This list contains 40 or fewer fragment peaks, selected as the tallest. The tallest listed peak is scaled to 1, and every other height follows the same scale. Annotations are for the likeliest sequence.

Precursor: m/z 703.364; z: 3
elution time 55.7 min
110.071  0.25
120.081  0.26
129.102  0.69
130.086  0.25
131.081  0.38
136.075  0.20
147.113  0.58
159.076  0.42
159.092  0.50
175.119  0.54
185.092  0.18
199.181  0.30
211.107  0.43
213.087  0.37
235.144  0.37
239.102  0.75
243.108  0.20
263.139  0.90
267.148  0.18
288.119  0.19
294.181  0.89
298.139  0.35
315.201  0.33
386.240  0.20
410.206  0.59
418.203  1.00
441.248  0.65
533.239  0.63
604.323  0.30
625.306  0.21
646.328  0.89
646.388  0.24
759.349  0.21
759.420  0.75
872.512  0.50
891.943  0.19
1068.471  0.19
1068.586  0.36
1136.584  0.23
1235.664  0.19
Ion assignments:
  175.119 y1+
  418.203 y4+
  533.239 y5+
  159.076 b2+
  288.119 b3+
  131.081 a2+
  110.071 H immonium
ID: SAESLHPGQTQVLIIDGADR via the M+1 peak, 0.90
Mods: none
Calculated mass: 2106.0705 Da
Explained intensity: 20%
Protein: Telomerase protein component 1 (TEP1, Q99973)
Position in protein: 1251-1270
Order not shown by the fragments: S1-A2, S4-I15, G17-D19

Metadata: The specimen is from Homo sapiens. Recorded for this sample: clinical group: histologically normal; time: adult; material: adrenal gland; extract: SDS-PAGE gel protein fractionation; method: gel fractionation, LTQ Orbitrap Elite; fraction: 04. The protease here was trypsin. The fragments were produced by HCD.